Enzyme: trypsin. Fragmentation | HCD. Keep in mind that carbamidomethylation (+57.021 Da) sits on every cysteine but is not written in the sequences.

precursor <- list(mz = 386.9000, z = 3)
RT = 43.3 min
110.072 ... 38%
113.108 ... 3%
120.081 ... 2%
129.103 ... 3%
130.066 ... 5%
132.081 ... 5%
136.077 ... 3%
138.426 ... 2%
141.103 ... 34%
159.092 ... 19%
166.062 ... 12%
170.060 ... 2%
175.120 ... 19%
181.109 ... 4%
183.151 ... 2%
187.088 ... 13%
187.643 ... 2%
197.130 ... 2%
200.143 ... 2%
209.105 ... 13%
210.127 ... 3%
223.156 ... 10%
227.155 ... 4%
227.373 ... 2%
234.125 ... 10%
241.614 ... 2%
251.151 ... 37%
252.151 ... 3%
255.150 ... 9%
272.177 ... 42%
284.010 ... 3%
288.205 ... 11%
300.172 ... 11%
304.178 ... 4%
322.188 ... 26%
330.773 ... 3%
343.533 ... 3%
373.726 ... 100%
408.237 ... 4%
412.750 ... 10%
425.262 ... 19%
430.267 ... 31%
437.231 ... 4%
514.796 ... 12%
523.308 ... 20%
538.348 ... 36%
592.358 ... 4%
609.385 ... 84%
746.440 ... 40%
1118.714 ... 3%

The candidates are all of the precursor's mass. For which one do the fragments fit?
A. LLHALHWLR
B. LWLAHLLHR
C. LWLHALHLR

Answer: C (LWLHALHLR). Matched b and y fragment ions: 3 for A, 8 for B and 10 for C.

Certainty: strong
Fragment ions: 110.07 -> immonium H, 159.09 -> immonium W, 175.12 -> y1, 181.11 -> internal HA-CO, 209.11 -> internal HA, 223.16 -> internal LH-CO, 251.15 -> internal LH, 272.18 -> a2, 288.21 -> y2, 300.17 -> b2, 322.19 -> internal LHA, 373.73 -> y6^2+, 408.24 -> y3-NH3, 425.26 -> y3, 430.27 -> y7^2+, 437.23 -> internal WLH, 514.80 -> y8-NH3^2+, 523.31 -> y8^2+, 538.35 -> y4, 592.36 -> y5-NH3, 609.39 -> y5, 746.44 -> y6